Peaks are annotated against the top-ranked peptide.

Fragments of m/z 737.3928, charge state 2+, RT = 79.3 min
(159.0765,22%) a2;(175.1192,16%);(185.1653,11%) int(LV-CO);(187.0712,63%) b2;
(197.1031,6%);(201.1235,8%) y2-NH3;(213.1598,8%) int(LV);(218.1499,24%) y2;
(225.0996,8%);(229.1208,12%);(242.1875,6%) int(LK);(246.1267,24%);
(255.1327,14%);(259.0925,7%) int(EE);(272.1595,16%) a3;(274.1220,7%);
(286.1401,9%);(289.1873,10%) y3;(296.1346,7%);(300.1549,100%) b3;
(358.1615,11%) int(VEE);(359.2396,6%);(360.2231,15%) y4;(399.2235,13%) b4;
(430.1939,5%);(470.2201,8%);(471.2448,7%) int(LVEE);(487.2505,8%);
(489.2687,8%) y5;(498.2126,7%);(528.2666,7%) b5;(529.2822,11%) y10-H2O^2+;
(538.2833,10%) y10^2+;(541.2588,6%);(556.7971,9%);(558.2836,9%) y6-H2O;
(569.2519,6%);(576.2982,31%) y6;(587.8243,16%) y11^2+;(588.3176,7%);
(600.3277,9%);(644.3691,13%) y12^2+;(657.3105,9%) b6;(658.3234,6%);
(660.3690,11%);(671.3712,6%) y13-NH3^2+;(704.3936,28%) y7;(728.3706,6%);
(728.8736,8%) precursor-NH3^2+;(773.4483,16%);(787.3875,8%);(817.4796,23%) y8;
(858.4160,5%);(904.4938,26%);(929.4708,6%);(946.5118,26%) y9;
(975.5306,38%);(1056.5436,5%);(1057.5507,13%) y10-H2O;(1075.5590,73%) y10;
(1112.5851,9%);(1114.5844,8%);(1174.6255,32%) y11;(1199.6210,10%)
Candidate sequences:
#1 DALVEELKSEAAAK (confidence 99%)
Mods: none
Precursor error: -0.8 ppm
Intensity explained: 66%
Protein match: NADH dehydrogenase chain E (nuoE, Q1LPV9)
Residues: 152-165
Measured neutral mass: 1472.771 Da
Cleavage: one end was not made by the enzyme
Stretches of unproven order: D1-A2, A13-K14

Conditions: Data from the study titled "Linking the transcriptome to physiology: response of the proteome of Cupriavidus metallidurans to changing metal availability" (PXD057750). The sample is from Cupriavidus metallidurans CH34. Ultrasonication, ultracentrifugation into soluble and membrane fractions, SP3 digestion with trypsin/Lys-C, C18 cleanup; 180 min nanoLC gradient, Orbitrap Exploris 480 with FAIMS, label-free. Sample details: medium: Tris-buffered mineral salt medium with sodium gluconate. Cleaved with trypsin. The measurements used Orbitrap Exploris 480 as the mass spectrometer and HCD for fragmentation.